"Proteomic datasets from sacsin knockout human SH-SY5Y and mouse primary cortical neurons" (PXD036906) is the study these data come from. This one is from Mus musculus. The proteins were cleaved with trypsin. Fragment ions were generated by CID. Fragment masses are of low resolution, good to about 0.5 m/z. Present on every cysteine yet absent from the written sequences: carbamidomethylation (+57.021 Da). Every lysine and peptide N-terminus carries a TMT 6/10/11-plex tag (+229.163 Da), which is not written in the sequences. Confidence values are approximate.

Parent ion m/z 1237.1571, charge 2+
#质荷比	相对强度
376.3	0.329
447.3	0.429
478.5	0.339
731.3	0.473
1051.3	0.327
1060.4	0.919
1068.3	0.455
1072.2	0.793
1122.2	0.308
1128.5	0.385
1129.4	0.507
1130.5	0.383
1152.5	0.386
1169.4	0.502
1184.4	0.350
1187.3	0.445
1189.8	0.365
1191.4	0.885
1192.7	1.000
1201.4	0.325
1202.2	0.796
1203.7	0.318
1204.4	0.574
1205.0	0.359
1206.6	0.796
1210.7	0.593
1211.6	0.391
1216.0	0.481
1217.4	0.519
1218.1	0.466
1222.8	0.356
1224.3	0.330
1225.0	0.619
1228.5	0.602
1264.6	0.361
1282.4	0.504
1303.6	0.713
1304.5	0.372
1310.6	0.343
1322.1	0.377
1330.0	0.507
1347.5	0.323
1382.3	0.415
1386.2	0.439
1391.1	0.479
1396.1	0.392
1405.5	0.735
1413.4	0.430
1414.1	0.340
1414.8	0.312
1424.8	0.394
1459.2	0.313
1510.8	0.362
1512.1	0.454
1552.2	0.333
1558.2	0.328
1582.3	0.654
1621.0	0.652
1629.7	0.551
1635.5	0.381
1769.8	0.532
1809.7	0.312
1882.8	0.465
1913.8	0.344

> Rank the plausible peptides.
FTLSCTETLMSELGNIAK
Estimated probability: 0.99

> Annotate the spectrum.
376.3 = y1; 447.3 = y2; 731.3 = y5; 1060.4 = y8; 1068.3 = b7; 1169.4 = b8; 1191.4 = y9; 1282.4 = b9; 1405.5 = y11; 1413.4 = b10; 1629.7 = b12; 1635.5 = y13; 1882.8 = y15; 1913.8 = b15

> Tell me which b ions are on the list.
b7, b8, b9, b10, b12 and b15.

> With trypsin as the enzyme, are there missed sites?
Missed sites: 0.

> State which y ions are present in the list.
y1, y2, y5, y8, y9, y11, y13 and y15.